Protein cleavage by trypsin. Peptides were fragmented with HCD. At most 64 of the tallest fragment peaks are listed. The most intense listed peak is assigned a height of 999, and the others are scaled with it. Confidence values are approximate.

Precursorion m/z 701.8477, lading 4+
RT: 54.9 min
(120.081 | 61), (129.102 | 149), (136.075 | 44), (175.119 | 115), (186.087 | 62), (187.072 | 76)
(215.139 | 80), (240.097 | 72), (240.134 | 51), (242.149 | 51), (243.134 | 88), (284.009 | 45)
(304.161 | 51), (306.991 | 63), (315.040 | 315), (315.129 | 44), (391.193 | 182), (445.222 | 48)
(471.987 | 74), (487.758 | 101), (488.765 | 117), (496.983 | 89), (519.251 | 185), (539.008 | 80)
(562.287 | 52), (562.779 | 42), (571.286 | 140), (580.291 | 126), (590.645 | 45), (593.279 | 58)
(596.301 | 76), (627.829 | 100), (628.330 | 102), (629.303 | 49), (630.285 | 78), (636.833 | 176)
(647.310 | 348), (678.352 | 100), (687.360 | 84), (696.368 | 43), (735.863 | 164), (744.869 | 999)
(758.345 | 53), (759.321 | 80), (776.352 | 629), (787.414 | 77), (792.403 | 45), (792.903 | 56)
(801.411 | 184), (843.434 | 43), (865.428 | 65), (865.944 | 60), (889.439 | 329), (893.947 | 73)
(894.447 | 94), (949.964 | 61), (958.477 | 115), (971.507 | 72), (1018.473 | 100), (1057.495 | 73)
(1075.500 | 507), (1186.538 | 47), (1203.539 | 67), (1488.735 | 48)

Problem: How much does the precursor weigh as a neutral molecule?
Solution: It is 2803.362 Da, since (m/z − 1.00728) × 4 gives that value.

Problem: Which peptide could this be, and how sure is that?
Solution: KEITSHFQSTLTDIQGQ[+0.9840]IEQQSER - very strong

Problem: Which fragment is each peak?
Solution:
ion	m/z
imm(F)	120.081
y1	175.119
internal QG	186.087
internal GQ[+0.9840]	187.072
internal IT	215.139
b2-H2O	240.134
internal IQ	242.149
internal EI	243.134
y2	304.161
internal QGQ[+0.9840]	315.129
y3	391.193
y7++	445.222
y4	519.251
b10-H2O++	571.286
b10++	580.291
y10-H2O++	593.279
b16+++	596.301
b11-H2O++	627.829
b11-H2O++ M+1	628.330
y5-H2O	629.303
y5-NH3	630.285
b11++	636.833
y5	647.310
b6-H2O	678.352
b12++	687.360
b6	696.368
b13-H2O++	735.863
b13++	744.869
y6-H2O	758.345
y6-NH3	759.321
y6	776.352
b14-H2O++	792.403
b14-NH3++	792.903
b14++	801.411
b7	843.434
y7	889.439
b16++	893.947
b16++ M+1	894.447
b17-NH3++	949.964
b17++	958.477
y8	1018.473
y9-H2O	1057.495
y9	1075.500
y10-NH3	1186.538
b13	1488.735

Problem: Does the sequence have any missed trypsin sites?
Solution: 1 (after K1).

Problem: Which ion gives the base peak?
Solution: The annotation at m/z 744.869 is b13++, which stands for the first 13 residues (KEITSHFQSTLTD), charge 2+.

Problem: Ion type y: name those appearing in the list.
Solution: y1, y2, y3, y4, y5, y6, y7, y8 and y9.